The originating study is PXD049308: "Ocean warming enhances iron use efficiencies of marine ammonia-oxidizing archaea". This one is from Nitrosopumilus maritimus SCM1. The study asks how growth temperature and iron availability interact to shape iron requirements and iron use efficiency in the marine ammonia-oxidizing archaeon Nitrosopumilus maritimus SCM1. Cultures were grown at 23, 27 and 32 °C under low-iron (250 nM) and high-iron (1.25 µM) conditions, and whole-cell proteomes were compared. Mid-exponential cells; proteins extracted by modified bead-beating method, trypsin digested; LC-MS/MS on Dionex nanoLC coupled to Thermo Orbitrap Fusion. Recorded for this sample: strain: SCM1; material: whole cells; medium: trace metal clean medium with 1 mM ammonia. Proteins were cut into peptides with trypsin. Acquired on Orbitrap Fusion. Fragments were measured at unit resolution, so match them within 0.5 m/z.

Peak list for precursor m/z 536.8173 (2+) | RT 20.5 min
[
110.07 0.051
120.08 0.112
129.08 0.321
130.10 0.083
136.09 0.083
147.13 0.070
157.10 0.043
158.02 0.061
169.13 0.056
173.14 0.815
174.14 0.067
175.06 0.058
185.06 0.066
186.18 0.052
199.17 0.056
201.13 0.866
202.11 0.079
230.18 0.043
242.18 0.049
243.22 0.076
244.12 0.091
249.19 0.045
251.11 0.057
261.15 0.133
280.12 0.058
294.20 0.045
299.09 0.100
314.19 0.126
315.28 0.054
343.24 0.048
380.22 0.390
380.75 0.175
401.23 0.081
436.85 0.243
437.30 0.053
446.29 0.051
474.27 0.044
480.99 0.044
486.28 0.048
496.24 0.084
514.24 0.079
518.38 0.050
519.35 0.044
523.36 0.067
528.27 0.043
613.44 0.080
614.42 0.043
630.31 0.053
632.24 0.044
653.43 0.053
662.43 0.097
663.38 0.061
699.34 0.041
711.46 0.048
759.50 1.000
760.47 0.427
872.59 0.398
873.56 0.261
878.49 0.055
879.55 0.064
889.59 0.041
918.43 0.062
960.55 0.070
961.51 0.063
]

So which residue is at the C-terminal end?
Lysine, written K.

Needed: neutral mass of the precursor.
The expression (m/z − 1.00728) × 2 evaluates to 1071.620 Da.

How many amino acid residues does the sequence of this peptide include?
Number of residues: 10.

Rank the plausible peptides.
TVLPSESLVK
Confidence in the match: 0.99
Not ruled out: -

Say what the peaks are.
147.13 -> y1 +K, 446.29 -> y4 +SLV, 662.43 -> y6 +SE, 759.50 -> y7 +P, 380.22 -> y7(2+), 872.59 -> y8 +L, 436.85 -> y8(2+), 486.28 -> y9(2+) +V, 201.13 -> b2 +TV, 314.19 -> b3 +L, 129.08 -> y1-H2O, 173.14 -> a2, 760.47 -> y7 13C, 873.56 -> y8 13C

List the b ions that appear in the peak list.
b2 and b3.